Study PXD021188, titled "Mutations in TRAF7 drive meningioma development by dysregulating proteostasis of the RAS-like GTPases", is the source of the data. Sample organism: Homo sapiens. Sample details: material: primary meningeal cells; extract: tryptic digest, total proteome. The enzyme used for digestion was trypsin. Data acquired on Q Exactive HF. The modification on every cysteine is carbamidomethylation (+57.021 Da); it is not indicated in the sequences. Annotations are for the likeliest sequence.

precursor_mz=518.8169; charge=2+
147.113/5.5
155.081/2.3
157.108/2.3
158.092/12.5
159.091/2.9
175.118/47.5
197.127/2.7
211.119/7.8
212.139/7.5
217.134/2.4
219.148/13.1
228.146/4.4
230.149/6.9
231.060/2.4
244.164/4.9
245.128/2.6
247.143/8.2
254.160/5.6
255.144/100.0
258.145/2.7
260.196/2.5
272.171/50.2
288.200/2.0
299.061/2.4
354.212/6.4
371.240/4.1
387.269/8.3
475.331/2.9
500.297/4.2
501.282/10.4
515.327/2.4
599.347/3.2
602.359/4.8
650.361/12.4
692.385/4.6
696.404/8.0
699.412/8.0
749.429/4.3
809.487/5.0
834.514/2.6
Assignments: 175.12 -> y1 | 288.20 -> y2 | 387.27 -> y3 | 599.35 -> y5 | 696.40 -> y6 | 809.49 -> y7 | 228.15 -> b2 | 650.36 -> b6 | 749.43 -> b7 | 157.11 -> y1-18 | 158.09 -> y1-17 | 211.12 -> b2-17
Best hit: ARLPPDVLR, high, 99%
Modified residues: none
Elemental formula: C46H81N15O12
Theoretical neutral mass: 1035.6189 Da
Backbone bonds with an ion: 6 of 8
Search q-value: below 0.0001
Protein match: DNA-dependent protein kinase catalytic subunit (PRKDC, P78527)
Order not fixed by the main ion series: A1-R2, P5-D6